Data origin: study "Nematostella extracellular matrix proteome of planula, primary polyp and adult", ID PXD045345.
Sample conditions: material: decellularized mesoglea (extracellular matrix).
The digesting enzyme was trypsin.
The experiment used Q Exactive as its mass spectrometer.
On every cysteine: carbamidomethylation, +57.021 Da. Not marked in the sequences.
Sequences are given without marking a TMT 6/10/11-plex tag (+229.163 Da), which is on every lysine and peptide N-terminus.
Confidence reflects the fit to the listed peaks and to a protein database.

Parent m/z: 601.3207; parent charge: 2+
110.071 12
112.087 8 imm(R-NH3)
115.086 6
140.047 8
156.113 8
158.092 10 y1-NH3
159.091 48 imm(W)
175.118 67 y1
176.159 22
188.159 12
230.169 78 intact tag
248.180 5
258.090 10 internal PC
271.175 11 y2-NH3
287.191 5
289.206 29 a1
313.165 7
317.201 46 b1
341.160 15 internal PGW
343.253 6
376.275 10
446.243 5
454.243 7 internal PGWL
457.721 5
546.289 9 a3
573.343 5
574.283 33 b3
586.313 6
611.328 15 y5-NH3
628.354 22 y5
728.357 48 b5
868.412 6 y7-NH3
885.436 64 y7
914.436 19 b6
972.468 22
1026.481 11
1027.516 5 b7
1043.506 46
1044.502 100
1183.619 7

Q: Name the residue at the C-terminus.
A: Arginine, symbol R.

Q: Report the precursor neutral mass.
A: 1200.627 Da, calculated as (m/z − 1.00728) × 2.

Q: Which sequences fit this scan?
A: SPCPGWLR
Certainty: 98%
Competing matches: none close

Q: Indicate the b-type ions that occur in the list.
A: b1, b3, b5, b6 and b7.

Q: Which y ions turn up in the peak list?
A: y1, y5 and y7.

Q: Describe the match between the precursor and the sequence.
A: m/z (calc) = 601.3211; error = -0.7 ppm.

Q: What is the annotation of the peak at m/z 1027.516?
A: Ion: b7. m/z: 1027.516. Corresponds to the first 7 residues (SPCPGWL), charge 1+.